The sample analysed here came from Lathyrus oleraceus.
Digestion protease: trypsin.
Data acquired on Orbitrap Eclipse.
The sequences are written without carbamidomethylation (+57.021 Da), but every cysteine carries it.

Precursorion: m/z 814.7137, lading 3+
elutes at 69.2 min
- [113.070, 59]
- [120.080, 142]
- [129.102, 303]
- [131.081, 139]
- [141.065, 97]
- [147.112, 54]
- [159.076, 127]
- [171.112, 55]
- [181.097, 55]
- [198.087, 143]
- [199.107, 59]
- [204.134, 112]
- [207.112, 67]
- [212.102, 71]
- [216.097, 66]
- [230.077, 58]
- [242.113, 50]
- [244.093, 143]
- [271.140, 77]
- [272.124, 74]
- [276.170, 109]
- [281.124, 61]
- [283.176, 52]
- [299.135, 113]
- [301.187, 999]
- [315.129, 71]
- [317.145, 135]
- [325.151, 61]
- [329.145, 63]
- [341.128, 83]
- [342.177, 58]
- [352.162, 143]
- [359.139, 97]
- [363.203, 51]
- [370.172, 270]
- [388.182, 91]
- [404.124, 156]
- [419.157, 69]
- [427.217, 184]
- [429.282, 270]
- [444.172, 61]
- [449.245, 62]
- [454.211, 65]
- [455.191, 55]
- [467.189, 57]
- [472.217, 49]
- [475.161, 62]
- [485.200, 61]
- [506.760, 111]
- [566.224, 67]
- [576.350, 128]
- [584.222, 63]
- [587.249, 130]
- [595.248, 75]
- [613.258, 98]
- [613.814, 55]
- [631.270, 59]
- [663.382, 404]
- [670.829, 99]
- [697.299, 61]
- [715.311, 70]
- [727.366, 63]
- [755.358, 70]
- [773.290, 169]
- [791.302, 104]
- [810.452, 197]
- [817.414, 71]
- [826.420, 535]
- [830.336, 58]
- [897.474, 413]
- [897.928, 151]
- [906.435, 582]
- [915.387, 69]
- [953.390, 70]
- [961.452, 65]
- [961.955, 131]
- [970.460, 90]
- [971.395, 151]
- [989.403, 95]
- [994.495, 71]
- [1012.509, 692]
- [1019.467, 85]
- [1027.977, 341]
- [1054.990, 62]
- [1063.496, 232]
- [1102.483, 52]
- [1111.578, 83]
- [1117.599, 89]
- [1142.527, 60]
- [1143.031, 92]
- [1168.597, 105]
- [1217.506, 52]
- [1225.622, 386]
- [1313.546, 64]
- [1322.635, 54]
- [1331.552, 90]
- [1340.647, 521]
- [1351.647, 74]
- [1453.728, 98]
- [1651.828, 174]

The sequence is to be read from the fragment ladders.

Precursor record: m/z 814.7137 | charge 3+ | neutral mass 2441.119 Da.

y ions in order from the C-terminus, measured from water plus a proton (19.018):
y1 147.112: +128.094 = K
y2 204.134: +57.022 = G
y3 301.187: +97.053 = P
y4 429.282: +128.095 = K
y5 576.350: +147.068 = F
y6 663.382: +87.032 = S
y7 810.452: +147.070 = F
y8 897.474: +87.022 = S
y9 1012.509: +115.035 = D
y10 1111.578: +99.069 = V
y11 1168.597: +57.019 = G
y12 1225.622: +57.025 = G
y13 1340.647: +115.025 = D
y14 1453.728: +113.081 = L/I
y16 1651.828: +198.100 = a gap, perhaps P + T
Between the last y ion and the whole peptide (MH+): 790.30 = a stretch of undetermined residues

b fragments, read from the N-terminus, starting with one proton (1.007):
b2 159.076: +158.069 = a gap, perhaps A + S, or G + T
b3 216.097: +57.021 = G
b4 317.145: +101.048 = T
b5 388.182: +71.037 = A
b7 631.270: +243.088 = a gap, perhaps D + Q, or E + N, or G + W
b8 791.302: +160.032 = C(+57.02)
b10 989.403: +198.101 = a gap, perhaps P + T
b11 1102.483: +113.080 = L/I
b12 1217.506: +115.023 = D
b(n) 1331.552: +114.046 = a gap consistent with N, or G + G

Reading, N- to C-terminus: [158.069 Da]GTA[243.088 Da]C[198.101 Da]LDGGVDSFSFKPGK (unresolved stretches are given as masses). Mass does not tell L from I, so L stands for either.

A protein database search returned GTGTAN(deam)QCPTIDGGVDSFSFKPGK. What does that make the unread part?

The gap of 158.069 is GT, calculated 158.069.
The gap of 243.088 is N(deam)Q, calculated 243.086.
The gap of 198.101 is PT, calculated 198.100.
The peptide's calculated mass is 2441.117 Da.

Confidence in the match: fairly confident
Competing matches: GTGTANQ(deam)CPTIDGGVDSFSFKPGK: doubtful
Peak labels for the first candidate: 120.080 [imm(F)], 129.102 [y1-H2O+], 131.081 [a2+], 141.065 [b2-H2O+], 147.112 [y1+], 159.076 [b2+], 171.112 [int(PT-CO)], 181.097 [int(PT-H2O)], 198.087 [b3-H2O+], 199.107 [int(PT)], 204.134 [y2+], 216.097 [b3+], 230.077 [int(DGG)], 244.093 [int(N(deam)Q)], 272.124 [int(GVD)], 276.170 [int(FK)], 283.176 [y3-H2O+], 299.135 [b4-H2O+], 301.187 [y3+], 315.129 [int(AN(deam)Q)], 317.145 [b4+], 329.145 [int(DGGV)], 341.128 [int(CPT-H2O)], 359.139 [int(CPT)], 363.203 [int(SFK)], 370.172 [b5-H2O+], 388.182 [b5+], 404.124 [int(N(deam)QC)], 427.217 [int(PTID)], 429.282 [y4+], 449.245 [y8++], 475.161 [int(AN(deam)QC)], 485.200 [b6-H2O+], 506.760 [y9++], 576.350 [y5+], 613.258 [b7-H2O+], 631.270 [b7+], 663.382 [y6+], 670.829 [y13++], 727.366 [y14++], 773.290 [b8-H2O+], 791.302 [b8+], 810.452 [y7+], 817.414 [y16-H2O++], 826.420 [y16++], 897.474 [y8+], 897.928 [y17-NH3++], 906.435 [y17++], 961.452 [y18-H2O++], 961.955 [y18-NH3++], 970.460 [y18++], 971.395 [b10-H2O+], 989.403 [b10+], 994.495 [y9-H2O+], 1012.509 [y9+], 1019.467 [y19-NH3++], 1027.977 [y19++], 1054.990 [y20-NH3++], 1063.496 [y20++], 1102.483 [b11+], 1111.578 [y10+], 1142.527 [y22++], 1143.031 [y22++ 13C], 1168.597 [y11+], 1217.506 [b12+], 1225.622 [y12+], 1313.546 [b14-H2O+], 1322.635 [y13-H2O+], 1331.552 [b14+], 1340.647 [y13+], 1453.728 [y14+], 1651.828 [y16+]